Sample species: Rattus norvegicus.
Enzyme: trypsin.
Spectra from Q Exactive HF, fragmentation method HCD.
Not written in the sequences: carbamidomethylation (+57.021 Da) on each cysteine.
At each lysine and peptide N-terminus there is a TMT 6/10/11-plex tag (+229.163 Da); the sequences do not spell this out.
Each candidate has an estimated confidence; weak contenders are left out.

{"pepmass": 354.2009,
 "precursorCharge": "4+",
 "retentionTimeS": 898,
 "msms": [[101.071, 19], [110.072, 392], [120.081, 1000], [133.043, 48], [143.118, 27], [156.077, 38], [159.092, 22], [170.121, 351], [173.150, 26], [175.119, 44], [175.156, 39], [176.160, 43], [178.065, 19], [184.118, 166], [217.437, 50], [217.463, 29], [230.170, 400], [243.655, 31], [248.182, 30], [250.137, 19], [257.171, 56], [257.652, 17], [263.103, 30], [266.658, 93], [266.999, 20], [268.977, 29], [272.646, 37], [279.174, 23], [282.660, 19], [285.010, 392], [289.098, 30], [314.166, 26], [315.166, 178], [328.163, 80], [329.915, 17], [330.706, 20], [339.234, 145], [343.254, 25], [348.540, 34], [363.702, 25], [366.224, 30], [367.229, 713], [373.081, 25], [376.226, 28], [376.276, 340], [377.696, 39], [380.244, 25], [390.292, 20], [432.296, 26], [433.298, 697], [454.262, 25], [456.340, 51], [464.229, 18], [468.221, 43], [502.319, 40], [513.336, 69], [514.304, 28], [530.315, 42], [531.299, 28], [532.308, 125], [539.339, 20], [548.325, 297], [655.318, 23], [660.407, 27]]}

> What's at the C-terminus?
Lysine (K).

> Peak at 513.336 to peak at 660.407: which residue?
Taking the difference yields 147.071, in agreement with phenylalanine (F), residue mass 147.068.

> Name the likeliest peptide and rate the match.
HCQVFHK
ID confidence: 95%

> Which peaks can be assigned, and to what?
120.081: imm. F; 367.229: b1; 230.170: tag ion; 110.072: imm. H; 376.276: y1; 184.118: b1^2; 339.234: a1; 328.163: b3^2; 513.336: y2; 257.171: y2^2; 133.043: imm. C(cam); 377.696: b4^2; 289.098: int(CQ); 660.407: y3; 380.244: y4^2; 655.318: b3; 330.706: y3^2; 101.071: imm. Q

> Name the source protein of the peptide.
Zinc finger protein 592 (Predicted) (Zfp592, A6JCE7), residues 820 to 826.

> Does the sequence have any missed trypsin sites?
No.

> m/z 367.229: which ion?
The signal at m/z 367.229 corresponds to b1, namely the first residue (H), charge 1+.

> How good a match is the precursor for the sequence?
The deviation from the calculated m/z of 354.2011 is -0.5 ppm.